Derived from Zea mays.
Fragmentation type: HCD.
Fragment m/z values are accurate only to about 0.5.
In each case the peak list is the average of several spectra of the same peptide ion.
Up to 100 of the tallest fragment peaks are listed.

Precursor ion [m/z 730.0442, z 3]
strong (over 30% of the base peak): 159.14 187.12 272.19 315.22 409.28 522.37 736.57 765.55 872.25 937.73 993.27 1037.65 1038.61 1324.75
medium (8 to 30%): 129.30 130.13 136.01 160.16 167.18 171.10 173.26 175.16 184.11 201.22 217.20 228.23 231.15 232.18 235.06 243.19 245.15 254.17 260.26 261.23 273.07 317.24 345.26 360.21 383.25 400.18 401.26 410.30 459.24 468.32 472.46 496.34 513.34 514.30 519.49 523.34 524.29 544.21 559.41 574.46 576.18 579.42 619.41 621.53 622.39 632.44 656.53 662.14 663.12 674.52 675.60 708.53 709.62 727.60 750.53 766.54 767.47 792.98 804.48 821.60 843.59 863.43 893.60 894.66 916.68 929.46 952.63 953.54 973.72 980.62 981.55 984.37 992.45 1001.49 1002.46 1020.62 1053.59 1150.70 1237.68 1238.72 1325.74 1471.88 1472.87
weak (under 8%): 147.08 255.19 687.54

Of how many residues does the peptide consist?
Number of residues: 21.

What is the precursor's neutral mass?
A neutral mass of 2187.111 Da follows from (m/z − 1.00728) × 3.

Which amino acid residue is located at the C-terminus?
Arginine, written R.

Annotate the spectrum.
159.14 a2, 1037.65 y10, 272.19 y2, 765.55 y7, 872.25 y17 2+, 315.22 b3, 187.12 b2, 1038.61 y10 M+1, 1324.75 y13, 409.28 y3, 937.73 y18 2+, 736.57 y14 2+, 522.37 y4, 1237.68 y12, 980.62 y9, 175.16 y1, 663.12 y13 2+, 893.60 y8, 766.54 y7 M+1, 1150.70 y11, 1471.88 y14, 1325.74 y13 M+1, 708.53 y6, 383.25 y7 2+, 792.98 y15 2+, 981.55 y9 M+1, 621.53 y5, 1238.72 y12 M+1, 1472.87 y14 M+1, 410.30 y3 M+1, 1001.49 y19 2+, 523.34 y4 M+1, 843.59 y16 2+, 254.17 y2-H2O, 619.41 y12 2+, 894.66 y8 M+1, 709.62 y6 M+1, 519.49 y10 2+, 1020.62 y10-NH3 or b10-H2O

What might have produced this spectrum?
SVQMGTLFSSLGSQGSVLHPR - almost certain, 99%

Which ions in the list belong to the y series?
y1, y2, y3, y4, y5, y6, y7, y8, y9, y10, y11, y12, y13, y14, y15, y16, y17, y18 and y19.

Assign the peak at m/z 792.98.
m/z 792.98 is due to y15 2+, that is, the last 15 residues (LFSSLGSQGSVLHPR), charge 2+.